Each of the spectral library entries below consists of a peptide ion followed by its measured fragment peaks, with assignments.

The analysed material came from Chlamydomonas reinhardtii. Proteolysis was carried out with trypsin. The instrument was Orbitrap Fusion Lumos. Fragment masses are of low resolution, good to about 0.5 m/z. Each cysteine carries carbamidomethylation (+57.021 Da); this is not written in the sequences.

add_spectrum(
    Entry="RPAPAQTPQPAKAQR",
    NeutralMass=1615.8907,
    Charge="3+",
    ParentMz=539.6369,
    productMz=[141.1, 169.0, 198.2, 226.1, 254.1, 297.1, 311.2, 315.2, 325.2, 335.7, 338.7, 352.7, 361.7, 368.4, 374.1, 425.6, 430.8, 431.8, 435.2, 439.2, 442.6, 443.2, 447.7, 448.2, 449.1, 450.9, 451.7, 452.3, 453.7, 456.7, 457.2, 457.7, 459.7, 462.2, 462.7, 465.2, 465.6, 466.2, 466.7, 467.4, 470.7, 471.2, 471.7, 473.6, 474.2, 474.8, 477.8, 478.7, 479.2, 479.6, 480.1, 480.6, 482.8, 483.2, 483.7, 484.7, 487.7, 488.2, 488.6, 489.1, 489.7, 493.3, 494.1, 494.8, 496.2, 496.7, 497.2, 497.7, 502.4, 504.7, 508.2, 508.7, 510.4, 513.3, 516.7, 522.2, 525.4, 531.3, 531.7, 534.2, 573.3, 621.4, 622.3, 641.4, 652.8, 670.5, 671.4, 672.4, 678.4, 694.5, 695.4, 704.4, 705.4, 722.4, 723.3, 781.5, 895.6, 896.6, 897.5, 947.5],
    relInt=[6, 7, 7, 19, 7, 7, 8, 22, 10, 11, 6, 12, 8, 6, 7, 6, 7, 7, 6, 6, 6, 11, 7, 15, 6, 9, 8, 9, 6, 17, 12, 11, 6, 6, 6, 14, 14, 24, 8, 12, 12, 15, 13, 6, 21, 11, 8, 7, 12, 21, 15, 11, 6, 9, 8, 13, 9, 19, 12, 6, 9, 23, 7, 6, 10, 8, 11, 6, 13, 9, 8, 8, 8, 6, 7, 9, 6, 12, 7, 9, 9, 33, 8, 7, 8, 100, 39, 7, 14, 24, 7, 10, 7, 43, 10, 8, 35, 16, 6, 9],
    label=["", "", "", "a2", "b2", "", "b6(2+)", "", "b3", "y6(2+)", "", "", "b7(2+)", "", "", "", "", "", "", "", "", "", "", "y8(2+)", "", "", "", "", "", "", "", "", "", "", "", "", "", "", "", "", "", "", "", "", "", "", "", "", "", "", "", "", "", "", "", "", "", "", "", "", "", "b5", "b5 13C", "", "", "", "", "", "y4", "", "", "", "", "", "", "", "", "", "", "", "y5", "b6", "b6 13C", "", "", "y6", "y6 13C", "", "", "", "", "b7-18", "", "b7", "b7 13C", "y7-17", "y8", "y8 13C", "", "b9"]
)
Match confidence: firm, 99%

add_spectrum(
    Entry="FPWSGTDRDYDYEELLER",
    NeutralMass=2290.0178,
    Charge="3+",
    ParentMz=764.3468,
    productMz=[159.1, 171.2, 175.1, 199.2, 212.1, 217.1, 218.2, 242.1, 245.1, 256.0, 257.1, 284.2, 293.2, 294.2, 332.2, 343.2, 360.2, 398.9, 458.7, 465.1, 477.3, 500.3, 513.4, 530.3, 532.4, 550.2, 561.6, 566.2, 571.3, 575.9, 588.5, 590.1, 598.3, 599.1, 631.0, 642.1, 656.1, 656.6, 659.4, 660.4, 664.8, 672.4, 678.9, 709.7, 712.0, 742.9, 744.3, 750.9, 751.3, 751.6, 770.4, 772.4, 791.9, 801.7, 824.4, 842.8, 849.6, 887.4, 887.9, 888.6, 889.1, 893.8, 903.2, 910.3, 920.4, 921.9, 930.9, 931.4, 931.9, 932.5, 933.6, 951.5, 952.5, 956.5, 962.5, 996.8, 1000.5, 1001.5, 1007.6, 1015.3, 1016.0, 1024.1, 1024.5, 1025.0, 1025.5, 1026.1, 1064.3, 1066.5, 1072.5, 1073.0, 1073.4, 1079.5, 1080.3, 1096.4, 1112.5, 1113.6, 1185.6, 1194.5, 1344.7, 1544.7],
    relInt=[26, 5, 23, 7, 11, 23, 8, 7, 8, 16, 8, 8, 6, 5, 6, 6, 6, 7, 5, 5, 5, 10, 5, 30, 5, 8, 6, 5, 7, 7, 9, 5, 6, 7, 6, 5, 8, 9, 27, 5, 5, 6, 7, 7, 8, 5, 6, 11, 16, 8, 6, 7, 5, 9, 5, 7, 8, 6, 14, 7, 7, 5, 9, 13, 8, 5, 100, 50, 46, 19, 8, 33, 18, 12, 5, 5, 5, 6, 5, 6, 9, 79, 63, 54, 6, 5, 5, 8, 5, 5, 19, 6, 8, 15, 5, 6, 8, 6, 11, 6],
    label=["W immonium", "", "y1", "", "", "a2", "", "", "b2", "", "", "", "", "", "", "", "", "", "", "", "", "b4-18", "", "y4", "", "", "", "", "", "", "", "", "", "", "", "", "", "", "y5", "y5 13C", "", "", "", "", "", "", "", "", "y11(2+)", "", "", "", "", "", "", "", "", "", "y14(2+)", "", "", "", "", "", "", "", "y15(2+)", "", "", "", "", "y7", "y7 13C", "", "", "", "", "", "", "", "", "y16(2+)", "", "", "", "", "", "y8", "y17(2+)", "", "", "", "", "", "", "", "", "", "y10", ""]
)
Match confidence: firm, 99%

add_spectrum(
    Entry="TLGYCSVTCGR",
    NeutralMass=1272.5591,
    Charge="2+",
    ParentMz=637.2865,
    productMz=[129.2, 133.1, 136.0, 143.0, 158.1, 175.1, 187.1, 187.6, 188.1, 193.1, 197.1, 200.0, 215.2, 232.1, 249.0, 262.1, 272.2, 273.1, 289.1, 301.2, 302.1, 308.1, 329.1, 336.2, 375.2, 381.1, 384.0, 386.2, 389.3, 391.1, 392.1, 393.1, 407.0, 407.4, 410.4, 412.0, 415.4, 420.1, 423.6, 424.0, 425.3, 432.3, 433.1, 437.2, 438.1, 439.0, 444.0, 446.0, 458.3, 460.2, 461.1, 464.2, 466.8, 469.3, 470.2, 471.3, 476.2, 485.2, 485.9, 487.0, 488.5, 491.4, 493.2, 494.5, 495.8, 507.2, 508.0, 510.3, 520.5, 521.2, 524.4, 526.3, 531.2, 533.3, 536.1, 546.2, 547.3, 551.9, 555.2, 567.2, 591.8, 592.3, 592.8, 593.3, 597.8, 602.2, 679.3, 680.3, 719.4, 778.2, 807.4, 822.3, 839.4, 840.4, 969.5, 1002.4, 1003.5, 1059.4, 1060.4, 1060.8],
    relInt=[4, 11, 18, 5, 4, 6, 100, 7, 5, 24, 4, 3, 23, 3, 4, 4, 15, 3, 3, 3, 6, 3, 6, 3, 11, 8, 6, 3, 4, 3, 10, 7, 5, 3, 5, 5, 4, 5, 4, 3, 4, 4, 3, 7, 4, 4, 4, 5, 7, 3, 3, 5, 4, 5, 4, 3, 10, 6, 3, 3, 6, 3, 28, 4, 3, 4, 6, 5, 7, 5, 3, 4, 3, 3, 3, 4, 5, 5, 3, 4, 4, 13, 4, 9, 4, 4, 52, 7, 3, 3, 3, 5, 56, 27, 3, 12, 7, 76, 37, 3],
    label=["", "", "Y immonium", "", "y1-17", "y1", "a2", "", "", "", "b2-18", "", "b2", "y2", "", "", "b3", "", "", "", "", "", "", "", "y3-17", "", "", "", "", "", "y3", "", "", "", "", "", "", "", "", "", "", "", "", "", "", "", "", "", "", "", "", "", "", "", "", "", "y4-17", "", "", "", "", "", "y4", "", "", "", "", "", "", "", "", "", "", "", "", "", "", "", "", "", "", "y5", "", "", "", "", "y6", "y6 13C", "", "", "", "y7-17", "y7", "y7 13C", "", "y8", "y8 13C", "y9", "y9 13C", ""]
)
Match confidence: firm, 99%